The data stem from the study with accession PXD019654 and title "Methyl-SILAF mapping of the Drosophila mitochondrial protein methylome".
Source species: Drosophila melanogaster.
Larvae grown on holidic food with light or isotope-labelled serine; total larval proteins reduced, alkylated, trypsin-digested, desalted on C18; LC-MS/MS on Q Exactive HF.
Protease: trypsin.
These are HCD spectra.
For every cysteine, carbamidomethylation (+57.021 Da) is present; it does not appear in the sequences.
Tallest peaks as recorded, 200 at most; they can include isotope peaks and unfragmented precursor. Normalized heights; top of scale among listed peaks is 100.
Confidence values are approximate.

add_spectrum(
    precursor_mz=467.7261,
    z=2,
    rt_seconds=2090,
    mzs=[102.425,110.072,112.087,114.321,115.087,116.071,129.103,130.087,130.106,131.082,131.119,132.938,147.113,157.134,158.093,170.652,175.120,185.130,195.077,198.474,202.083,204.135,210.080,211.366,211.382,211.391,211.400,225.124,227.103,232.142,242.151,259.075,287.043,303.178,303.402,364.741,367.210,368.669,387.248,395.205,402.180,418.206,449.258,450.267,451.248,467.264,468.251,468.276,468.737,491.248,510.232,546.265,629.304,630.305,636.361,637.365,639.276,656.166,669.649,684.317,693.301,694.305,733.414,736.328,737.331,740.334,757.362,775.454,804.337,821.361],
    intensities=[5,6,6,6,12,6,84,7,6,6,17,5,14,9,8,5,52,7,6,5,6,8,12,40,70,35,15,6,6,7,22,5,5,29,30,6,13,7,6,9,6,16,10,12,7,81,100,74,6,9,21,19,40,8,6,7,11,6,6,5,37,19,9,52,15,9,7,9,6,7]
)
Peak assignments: 175.120 (y1), 629.304 (y6-CH4SO), 693.301 (y6), 303.178 (y3), 242.151 (b2), 546.265 (y5), 694.305 (y6 iso1), 418.206 (y4), 630.305 (y6-CH4SO iso1), 158.093 (y1-NH3), 232.142 (y2), 757.362 (y7-CH4SO), 821.361 (y7), 804.337 (y7-NH3), 225.124 (b2-NH3), 402.180 (y7-H2O^2+), 112.087 (imm R-NH3)
Shortlist: {"IQM[Oxidation]QDAGR": 0.99}
Mods: oxidation on M3
Bonds covered: 7 of 7
Precursor neutral mass: 933.438 Da
Stretches of unproven order: none